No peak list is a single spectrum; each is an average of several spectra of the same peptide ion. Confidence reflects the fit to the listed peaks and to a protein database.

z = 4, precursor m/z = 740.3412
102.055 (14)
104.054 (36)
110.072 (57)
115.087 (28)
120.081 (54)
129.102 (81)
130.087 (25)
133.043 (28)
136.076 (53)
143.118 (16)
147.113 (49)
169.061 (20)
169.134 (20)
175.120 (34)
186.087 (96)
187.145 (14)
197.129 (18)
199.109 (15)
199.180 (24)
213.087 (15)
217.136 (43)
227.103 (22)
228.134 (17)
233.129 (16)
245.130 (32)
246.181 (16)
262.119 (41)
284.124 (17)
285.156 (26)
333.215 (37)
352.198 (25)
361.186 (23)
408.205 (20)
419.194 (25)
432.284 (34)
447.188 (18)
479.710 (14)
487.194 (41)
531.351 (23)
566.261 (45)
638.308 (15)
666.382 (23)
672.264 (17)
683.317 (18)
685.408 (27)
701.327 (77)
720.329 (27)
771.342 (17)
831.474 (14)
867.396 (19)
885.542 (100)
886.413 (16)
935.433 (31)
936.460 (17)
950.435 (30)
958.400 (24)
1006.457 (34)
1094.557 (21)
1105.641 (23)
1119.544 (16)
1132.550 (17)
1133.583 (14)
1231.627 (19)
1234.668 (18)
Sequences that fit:
* TIHSFDPC[+57.0215]MAC[+57.0215]AVHVVDADGN[+0.9840]EVVSVK: highly likely, 90%
Calculated mass: 2957.3358 Da | Intensity explained: 41%
Fragment annotation: 102.055 (imm(E)), 104.054 (imm(M)), 110.072 (imm(H)), 120.081 (imm(F)), 129.102 (y1-H2O), 130.087 (y1-NH3), 133.043 (imm(C(cam))), 147.113 (y1), 187.145 (a2), 197.129 (b2-H2O), 246.181 (y2), 333.215 (y3), 352.198 (b3), 408.205 (y8-NH3++), 432.284 (y4), 447.188 (SFDP internal), 479.710 (b8++), 487.194 (HSFD internal), 531.351 (y5), 683.317 (b6-H2O), 701.327 (b6), 958.400 (b8), 1006.457 (b18++)

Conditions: Taxonomy: Escherichia coli. Fragmentation by HCD.